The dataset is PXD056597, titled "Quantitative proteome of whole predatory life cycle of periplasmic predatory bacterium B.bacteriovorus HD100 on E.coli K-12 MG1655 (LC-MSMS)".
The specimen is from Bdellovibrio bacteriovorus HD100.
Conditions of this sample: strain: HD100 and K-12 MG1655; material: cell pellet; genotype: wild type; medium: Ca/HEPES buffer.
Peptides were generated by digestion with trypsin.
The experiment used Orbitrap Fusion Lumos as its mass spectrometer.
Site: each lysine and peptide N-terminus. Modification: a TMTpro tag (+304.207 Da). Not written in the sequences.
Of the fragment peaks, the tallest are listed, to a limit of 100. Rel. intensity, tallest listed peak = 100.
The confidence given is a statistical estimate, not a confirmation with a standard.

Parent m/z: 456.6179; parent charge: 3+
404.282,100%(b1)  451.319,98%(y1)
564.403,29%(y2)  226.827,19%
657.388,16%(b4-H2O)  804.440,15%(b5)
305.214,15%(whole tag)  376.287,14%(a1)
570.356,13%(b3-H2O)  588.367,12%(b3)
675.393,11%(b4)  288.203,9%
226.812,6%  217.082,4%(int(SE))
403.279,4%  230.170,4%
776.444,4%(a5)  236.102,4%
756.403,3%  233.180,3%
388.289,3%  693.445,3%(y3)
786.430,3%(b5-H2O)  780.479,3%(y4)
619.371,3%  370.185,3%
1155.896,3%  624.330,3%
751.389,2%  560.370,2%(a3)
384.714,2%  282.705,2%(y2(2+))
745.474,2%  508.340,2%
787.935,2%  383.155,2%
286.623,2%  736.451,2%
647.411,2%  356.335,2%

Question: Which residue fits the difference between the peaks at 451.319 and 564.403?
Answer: That is a gap of 113.084, so it matches leucine or isoleucine (L/I) (residue mass 113.084).

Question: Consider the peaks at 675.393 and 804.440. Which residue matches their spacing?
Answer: With a residue mass of 129.043, glutamate (E) matches the gap of 129.047.

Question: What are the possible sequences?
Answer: VPSSELK
Match confidence: probable, 95%

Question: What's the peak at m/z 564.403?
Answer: Assignment for m/z 564.403: y2, i.e. the last 2 residues (LK), charge 1+.

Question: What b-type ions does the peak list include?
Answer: b1, b3, b4 and b5.

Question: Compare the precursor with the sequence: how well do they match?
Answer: Against the calculated m/z of 456.6178, the error is +0.1 ppm.

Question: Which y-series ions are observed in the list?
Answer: y1, y2, y3 and y4.